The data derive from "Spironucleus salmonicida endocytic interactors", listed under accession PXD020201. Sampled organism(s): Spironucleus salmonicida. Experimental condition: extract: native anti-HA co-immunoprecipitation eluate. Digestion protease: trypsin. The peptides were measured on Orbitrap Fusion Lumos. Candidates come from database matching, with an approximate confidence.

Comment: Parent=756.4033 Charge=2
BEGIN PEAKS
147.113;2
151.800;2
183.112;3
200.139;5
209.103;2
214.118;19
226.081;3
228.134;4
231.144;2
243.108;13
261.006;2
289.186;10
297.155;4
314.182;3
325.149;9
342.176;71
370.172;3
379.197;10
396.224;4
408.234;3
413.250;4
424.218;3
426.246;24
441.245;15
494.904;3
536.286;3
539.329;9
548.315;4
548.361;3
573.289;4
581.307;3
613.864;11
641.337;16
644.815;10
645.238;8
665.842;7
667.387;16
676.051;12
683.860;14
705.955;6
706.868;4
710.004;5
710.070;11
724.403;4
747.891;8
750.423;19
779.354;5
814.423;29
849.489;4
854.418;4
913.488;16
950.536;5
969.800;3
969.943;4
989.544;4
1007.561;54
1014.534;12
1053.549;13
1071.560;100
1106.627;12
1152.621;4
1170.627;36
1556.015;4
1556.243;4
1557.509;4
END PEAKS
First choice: VNQVGTVM[Oxidation]GAIHAAK
Conf.: firm
Modified residues: oxidation on M8; Chemical formula: C64H110N20O20S; Theoretical neutral mass: 1510.7926 Da; Mass error: -0.4 ppm; Matched intensity: 77%; Species: Spironucleus salmonicida; Measured neutral mass: 1510.792 Da; Order not shown by the fragments: G9-A10
Identified fragments:
1071.560,y11
342.176,b3
1007.561,y11-64
1170.627,y12
814.423,y8
426.246,y4
214.118,b2
750.423,y8-64
641.337,y13-17(2+)
667.387,y7
913.488,y9
441.245,b4
243.108,internal-NQ
1053.549,y11-18
1014.534,y10
1106.627,y12-64
289.186,y3
325.149,b3-17
539.329,y5
747.891,precursor-17(2+)
200.139,y2-18
950.536,y10-64
228.134,internal-QV
724.403,precursor-64(2+)
849.489,y9-64
706.868,y14(2+)
1152.621,y12-18
413.250,a4
536.286,y11(2+)
424.218,b4-17
314.182,a3
581.307,b6-18
408.234,y4-18
209.103,internal-HA
147.113,y1